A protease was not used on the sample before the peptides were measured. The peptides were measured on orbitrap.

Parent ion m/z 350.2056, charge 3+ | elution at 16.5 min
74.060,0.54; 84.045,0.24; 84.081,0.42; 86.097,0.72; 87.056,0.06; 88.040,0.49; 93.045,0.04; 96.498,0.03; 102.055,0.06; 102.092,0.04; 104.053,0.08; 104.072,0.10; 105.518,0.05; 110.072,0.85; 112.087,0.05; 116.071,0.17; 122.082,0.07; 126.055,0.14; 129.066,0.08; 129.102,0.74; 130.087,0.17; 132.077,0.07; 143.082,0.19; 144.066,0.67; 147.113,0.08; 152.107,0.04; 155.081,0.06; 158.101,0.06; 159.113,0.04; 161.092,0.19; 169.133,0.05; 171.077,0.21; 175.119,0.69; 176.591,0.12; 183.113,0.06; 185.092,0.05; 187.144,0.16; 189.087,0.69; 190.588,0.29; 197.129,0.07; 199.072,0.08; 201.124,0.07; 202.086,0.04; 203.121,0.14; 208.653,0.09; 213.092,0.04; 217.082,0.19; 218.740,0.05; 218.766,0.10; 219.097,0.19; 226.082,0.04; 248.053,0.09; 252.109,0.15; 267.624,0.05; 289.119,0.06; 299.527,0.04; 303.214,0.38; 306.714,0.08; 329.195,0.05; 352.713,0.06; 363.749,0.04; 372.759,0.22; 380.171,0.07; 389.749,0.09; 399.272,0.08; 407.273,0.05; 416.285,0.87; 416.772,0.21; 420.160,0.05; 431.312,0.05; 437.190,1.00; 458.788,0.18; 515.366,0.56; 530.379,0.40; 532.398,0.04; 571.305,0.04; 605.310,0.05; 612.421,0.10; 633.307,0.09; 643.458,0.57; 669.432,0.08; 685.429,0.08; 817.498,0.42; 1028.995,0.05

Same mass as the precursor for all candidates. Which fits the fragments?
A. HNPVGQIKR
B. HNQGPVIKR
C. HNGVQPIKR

Answer: B
Looking at matched b and y ions, we get 5 for A, 13 for B and 5 for C.

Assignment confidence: 0.99
What each peak is: 175.12 -> y1; 303.21 -> y2; 208.65 -> y3^2; 515.37 -> y4; 612.42 -> y5; 306.71 -> y5^2; 252.11 -> b2; 380.17 -> b3; 190.59 -> b3^2; 437.19 -> b4; 219.10 -> b4^2; 267.62 -> b5^2; 633.31 -> b6; 399.27 -> y3-NH3; 420.16 -> b4-NH3; 84.05 -> Q-NH3 immonium; 84.08 -> K-NH3 immonium; 86.10 -> L/I immonium; 87.06 -> N immonium; 110.07 -> H immonium; 112.09 -> R-NH3 immonium